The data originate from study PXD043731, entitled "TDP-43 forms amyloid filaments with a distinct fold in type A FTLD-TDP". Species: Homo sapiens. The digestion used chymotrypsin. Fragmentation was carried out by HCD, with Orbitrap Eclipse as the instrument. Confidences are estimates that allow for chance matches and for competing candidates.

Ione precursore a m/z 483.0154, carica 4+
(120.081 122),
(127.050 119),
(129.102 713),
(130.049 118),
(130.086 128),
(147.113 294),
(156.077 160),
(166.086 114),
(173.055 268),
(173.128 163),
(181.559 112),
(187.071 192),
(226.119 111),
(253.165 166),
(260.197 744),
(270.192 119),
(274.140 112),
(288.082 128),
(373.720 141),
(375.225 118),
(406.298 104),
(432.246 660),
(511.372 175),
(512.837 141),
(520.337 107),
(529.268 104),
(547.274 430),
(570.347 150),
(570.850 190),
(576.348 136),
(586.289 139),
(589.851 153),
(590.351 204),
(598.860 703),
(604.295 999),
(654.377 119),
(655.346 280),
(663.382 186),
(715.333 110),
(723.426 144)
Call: LRIKKSIQGDGEGDGDLK
Posterior probability: 0.99
Modifications: none
Elemental formula: C81H141N25O29
Error: -0.1 ppm
Share of listed intensity explained: 79%
Bonds covered: 11 of 17
Protein: Beta-soluble NSF attachment protein (NAPB, Q9H115)
Order not fixed by the main ion series: L1-R2, I3-K4, K5-G9
Fragment assignments: [(129.102, "y1-H2O"), (130.086, "y1-NH3"), (147.113, "y1"), (173.055, "internal-GD"), (187.071, "internal-GE"), (253.165, "b2-NH3"), (260.197, "y2"), (270.192, "b2"), (274.140, "y5^2+"), (288.082, "internal-DGD"), (375.225, "y3"), (432.246, "y4"), (511.372, "b4"), (512.837, "b9^2+"), (529.268, "y5-H2O"), (547.274, "y5"), (570.347, "b10^2+"), (570.850, "b10^2+ iso1"), (586.289, "y6-H2O"), (589.851, "b11-H2O^2+"), (590.351, "b11-NH3^2+"), (598.860, "b11^2+"), (604.295, "y6"), (654.377, "b12-H2O^2+"), (663.382, "b12^2+"), (715.333, "y7-H2O")]